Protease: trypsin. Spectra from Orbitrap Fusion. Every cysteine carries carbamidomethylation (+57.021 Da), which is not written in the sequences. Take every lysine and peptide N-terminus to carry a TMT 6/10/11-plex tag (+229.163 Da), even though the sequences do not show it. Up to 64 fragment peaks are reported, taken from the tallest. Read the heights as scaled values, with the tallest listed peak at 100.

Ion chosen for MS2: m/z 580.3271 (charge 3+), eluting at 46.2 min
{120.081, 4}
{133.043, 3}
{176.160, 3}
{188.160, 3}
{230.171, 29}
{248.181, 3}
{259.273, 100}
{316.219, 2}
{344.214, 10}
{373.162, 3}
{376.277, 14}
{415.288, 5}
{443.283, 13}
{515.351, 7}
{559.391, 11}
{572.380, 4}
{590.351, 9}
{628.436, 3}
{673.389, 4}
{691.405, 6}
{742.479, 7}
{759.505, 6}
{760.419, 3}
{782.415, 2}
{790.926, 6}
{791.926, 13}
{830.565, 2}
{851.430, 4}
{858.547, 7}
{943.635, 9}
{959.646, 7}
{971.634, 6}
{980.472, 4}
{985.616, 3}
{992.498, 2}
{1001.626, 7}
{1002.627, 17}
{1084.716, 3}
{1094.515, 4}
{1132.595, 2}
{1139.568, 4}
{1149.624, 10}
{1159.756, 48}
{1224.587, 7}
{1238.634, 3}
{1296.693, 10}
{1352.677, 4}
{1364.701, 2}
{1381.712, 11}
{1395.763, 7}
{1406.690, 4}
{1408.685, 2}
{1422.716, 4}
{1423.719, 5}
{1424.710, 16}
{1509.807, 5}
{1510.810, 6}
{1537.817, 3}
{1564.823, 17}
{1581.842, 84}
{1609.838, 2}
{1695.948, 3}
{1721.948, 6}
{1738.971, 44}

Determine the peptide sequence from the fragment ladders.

With a charge of 3+, the precursor at m/z 580.3271 amounts to 1737.959 Da as a neutral molecule.

Reading from the C-terminal end, the y series starts at water plus a proton (19.018):
y1 376.277: +357.259 = K(+229.16)
y 759.505: +383.228 = an open gap
y 1149.624: +390.119 = an open gap
y 1296.693: +147.069 = F
y 1395.763: +99.070 = V
Taking the last y ion from MH+ leaves 343.20 = N with the terminal +229.16

b series read N-terminus first; origin at a proton (1.007):
b1 344.214: +343.207 = N with the terminal +229.16
b2 443.283: +99.069 = V
b3 590.351: +147.068 = F
b4 691.405: +101.054 = T
b5 851.430: +160.025 = C(+57.02)
b6 980.472: +129.042 = E
b7 1094.515: +114.043 = N
Final b -> MH+ less water: 626.44 = an open gap

The complement of y 376.277 lies 269.18 from b 1094.515: a gap that may be L/I + R (this step gives no order)

Sequence with mass gaps: NVFTCEN<269.18>K.

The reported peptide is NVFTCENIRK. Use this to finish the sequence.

- IR: calculated 269.185, observed 269.18
The peptide's calculated mass is 1737.960 Da.

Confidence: secure
Assignments:
m/z 376.277: y1 +K
m/z 759.505: y4 +NIR
m/z 1149.624: y7 +TCE
m/z 1296.693: y8 +F
m/z 1395.763: y9 +V
m/z 344.214: b1 +N
m/z 443.283: b2 +V
m/z 590.351: b3 +F
m/z 691.405: b4 +T
m/z 851.430: b5 +C
m/z 980.472: b6 +E
m/z 1094.515: b7 +N
m/z 515.351: y2-17
m/z 628.436: y3-17
m/z 742.479: y4-17
m/z 1132.595: y7-17
m/z 673.389: b4-18
m/z 316.219: a1
m/z 415.288: a2
m/z 1738.971: precursor
m/z 120.081: imm. F
m/z 133.043: imm. C(cam)
m/z 230.171: intact tag